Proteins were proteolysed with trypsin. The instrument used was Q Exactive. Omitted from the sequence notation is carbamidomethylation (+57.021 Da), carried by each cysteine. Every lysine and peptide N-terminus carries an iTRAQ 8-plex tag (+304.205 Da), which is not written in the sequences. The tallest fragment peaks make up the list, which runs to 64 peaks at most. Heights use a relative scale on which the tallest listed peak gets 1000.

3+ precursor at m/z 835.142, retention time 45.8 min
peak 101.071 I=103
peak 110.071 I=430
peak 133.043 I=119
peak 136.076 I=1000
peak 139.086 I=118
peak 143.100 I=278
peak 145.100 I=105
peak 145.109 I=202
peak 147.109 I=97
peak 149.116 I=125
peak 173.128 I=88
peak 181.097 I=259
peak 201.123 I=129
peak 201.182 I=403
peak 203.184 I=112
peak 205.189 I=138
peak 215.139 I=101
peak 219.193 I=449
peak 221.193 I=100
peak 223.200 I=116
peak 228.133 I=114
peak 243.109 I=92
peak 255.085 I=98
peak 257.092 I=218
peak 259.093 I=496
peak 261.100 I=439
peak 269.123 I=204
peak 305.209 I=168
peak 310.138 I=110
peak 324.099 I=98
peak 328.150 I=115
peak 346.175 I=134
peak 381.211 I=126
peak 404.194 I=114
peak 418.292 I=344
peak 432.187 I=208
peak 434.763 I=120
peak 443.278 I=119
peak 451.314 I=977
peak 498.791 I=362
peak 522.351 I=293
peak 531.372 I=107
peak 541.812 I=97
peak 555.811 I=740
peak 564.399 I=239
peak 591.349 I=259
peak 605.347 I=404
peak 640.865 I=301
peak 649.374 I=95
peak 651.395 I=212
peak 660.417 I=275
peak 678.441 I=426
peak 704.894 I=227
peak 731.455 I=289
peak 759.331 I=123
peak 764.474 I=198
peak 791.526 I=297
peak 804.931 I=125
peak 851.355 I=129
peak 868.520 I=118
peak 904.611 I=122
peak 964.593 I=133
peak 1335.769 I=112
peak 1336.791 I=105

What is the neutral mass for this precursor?
From (m/z − 1.00728) × 3 we get 2502.404 Da.

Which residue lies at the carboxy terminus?
Lysine (K).

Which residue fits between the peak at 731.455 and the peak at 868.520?
The difference is 137.065, which corresponds to histidine (H), residue mass 137.059.

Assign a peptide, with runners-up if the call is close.
ILEAHQNVAQMSLIEAK (near certain)

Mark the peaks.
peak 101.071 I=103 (immonium Q)
peak 110.071 I=430 (immonium H)
peak 133.043 I=119 (n/a)
peak 136.076 I=1000 (n/a)
peak 139.086 I=118 (n/a)
peak 143.100 I=278 (n/a)
peak 145.100 I=105 (n/a)
peak 145.109 I=202 (n/a)
peak 147.109 I=97 (n/a)
peak 149.116 I=125 (n/a)
peak 173.128 I=88 (n/a)
peak 181.097 I=259 (n/a)
peak 201.123 I=129 (n/a)
peak 201.182 I=403 (n/a)
peak 203.184 I=112 (n/a)
peak 205.189 I=138 (n/a)
peak 215.139 I=101 (n/a)
peak 219.193 I=449 (n/a)
peak 221.193 I=100 (n/a)
peak 223.200 I=116 (n/a)
peak 228.133 I=114 (n/a)
peak 243.109 I=92 (n/a)
peak 255.085 I=98 (n/a)
peak 257.092 I=218 (n/a)
peak 259.093 I=496 (n/a)
peak 261.100 I=439 (n/a)
peak 269.123 I=204 (n/a)
peak 305.209 I=168 (tag ion)
peak 310.138 I=110 (n/a)
peak 324.099 I=98 (n/a)
peak 328.150 I=115 (n/a)
peak 346.175 I=134 (n/a)
peak 381.211 I=126 (n/a)
peak 404.194 I=114 (n/a)
peak 418.292 I=344 (b1)
peak 432.187 I=208 (n/a)
peak 434.763 I=120 (b5 2+)
peak 443.278 I=119 (n/a)
peak 451.314 I=977 (y1)
peak 498.791 I=362 (b6 2+)
peak 522.351 I=293 (y2)
peak 531.372 I=107 (b2)
peak 541.812 I=97 (n/a)
peak 555.811 I=740 (b7 2+)
peak 564.399 I=239 (n/a)
peak 591.349 I=259 (n/a)
peak 605.347 I=404 (b8 2+)
peak 640.865 I=301 (b9 2+)
peak 649.374 I=95 (n/a)
peak 651.395 I=212 (y3)
peak 660.417 I=275 (b3)
peak 678.441 I=426 (n/a)
peak 704.894 I=227 (b10 2+)
peak 731.455 I=289 (b4)
peak 759.331 I=123 (n/a)
peak 764.474 I=198 (y4)
peak 791.526 I=297 (n/a)
peak 804.931 I=125 (b12-H2O 2+)
peak 851.355 I=129 (n/a)
peak 868.520 I=118 (b5)
peak 904.611 I=122 (n/a)
peak 964.593 I=133 (y6)
peak 1335.769 I=112 (n/a)
peak 1336.791 I=105 (n/a)

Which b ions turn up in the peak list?
b1, b2, b3, b4, b5, b6, b7, b8, b9 and b10.

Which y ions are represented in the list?
y1, y2, y3, y4 and y6.

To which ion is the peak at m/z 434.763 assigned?
Peak m/z 434.763 -> b5 2+: the first 5 residues (ILEAH), charge 2+.